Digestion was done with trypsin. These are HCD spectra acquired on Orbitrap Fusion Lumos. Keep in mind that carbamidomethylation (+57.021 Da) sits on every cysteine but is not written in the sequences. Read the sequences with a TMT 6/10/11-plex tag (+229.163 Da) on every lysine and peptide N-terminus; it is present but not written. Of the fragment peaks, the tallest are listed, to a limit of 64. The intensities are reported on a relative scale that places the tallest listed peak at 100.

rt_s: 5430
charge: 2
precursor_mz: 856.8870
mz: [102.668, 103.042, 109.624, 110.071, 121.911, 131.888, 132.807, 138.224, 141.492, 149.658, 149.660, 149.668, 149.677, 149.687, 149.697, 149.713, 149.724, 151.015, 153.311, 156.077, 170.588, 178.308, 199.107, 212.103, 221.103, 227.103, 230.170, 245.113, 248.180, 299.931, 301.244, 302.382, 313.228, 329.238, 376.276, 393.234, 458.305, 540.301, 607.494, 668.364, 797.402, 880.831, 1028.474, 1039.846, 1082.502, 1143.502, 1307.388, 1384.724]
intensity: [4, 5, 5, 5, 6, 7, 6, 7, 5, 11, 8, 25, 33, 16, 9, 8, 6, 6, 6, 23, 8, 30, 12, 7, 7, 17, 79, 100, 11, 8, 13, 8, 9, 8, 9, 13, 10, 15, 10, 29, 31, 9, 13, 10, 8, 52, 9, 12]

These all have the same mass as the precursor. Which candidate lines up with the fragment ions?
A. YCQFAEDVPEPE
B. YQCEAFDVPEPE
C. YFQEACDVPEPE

C, YFQEACDVPEPE.

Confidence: secure
Ions assigned: y2-H2O 227.103; cleaved tag 230.170; y2 245.113; b1 393.234; b2 540.301; b3 668.364; b4 797.402; b6 1028.474; b7 1143.502